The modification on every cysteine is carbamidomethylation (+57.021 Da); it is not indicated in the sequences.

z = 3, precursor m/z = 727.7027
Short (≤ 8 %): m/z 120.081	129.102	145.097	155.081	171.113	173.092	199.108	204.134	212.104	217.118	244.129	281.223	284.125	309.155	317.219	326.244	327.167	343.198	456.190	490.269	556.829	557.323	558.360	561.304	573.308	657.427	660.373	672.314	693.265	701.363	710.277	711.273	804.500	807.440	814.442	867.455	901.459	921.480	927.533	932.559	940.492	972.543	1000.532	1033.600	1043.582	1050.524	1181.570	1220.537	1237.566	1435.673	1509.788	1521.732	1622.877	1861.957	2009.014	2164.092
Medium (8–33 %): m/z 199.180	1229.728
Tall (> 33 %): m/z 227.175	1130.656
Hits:
1. ATEEQLKTVMENFVAFVD[-18.0106]K 90%
Modifications: dehydration on D18 | Monoisotopic mass: 2180.0824 Da | Error: +1.8 ppm | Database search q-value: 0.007 | Protein's organism: Bos taurus | Measured neutral mass: 2180.086 Da | Order not shown by the fragments: A1-T2, E4-Q5, K7-T8, D18-K19
Labelled peaks: y5 at 561.304; y6 at 660.373; y17 at 2009.014; y8 at 921.480; y9 at 1050.524; y7 at 807.440; immonium F at 120.081; y10 at 1181.570; y3 at 343.198; y1-H2O at 129.102; b8 at 901.459; b2 at 173.092; a2 at 145.097; y4 at 490.269; y13 at 1509.788; b2-H2O at 155.081; y15-NH3^2 at 867.455; b13 at 1521.732; b9 at 1000.532; y16-H2O at 1861.957; y2 at 244.129; y16^2 at 940.492; y14 at 1622.877; b3-H2O at 284.125; a9 at 972.543; b6 at 672.314

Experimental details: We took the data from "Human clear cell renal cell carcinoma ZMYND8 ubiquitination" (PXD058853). The material is from Homo sapiens. Sample details: strain: HEK293T; material: cell lysate immunoprecipitate; genotype: overexpression of tagged ZMYND8, ubiquitin and SPOP. The protease used was trypsin. Measured on LTQ Orbitrap Elite. Charge deconvolution was applied to those fragments whose charge was readable.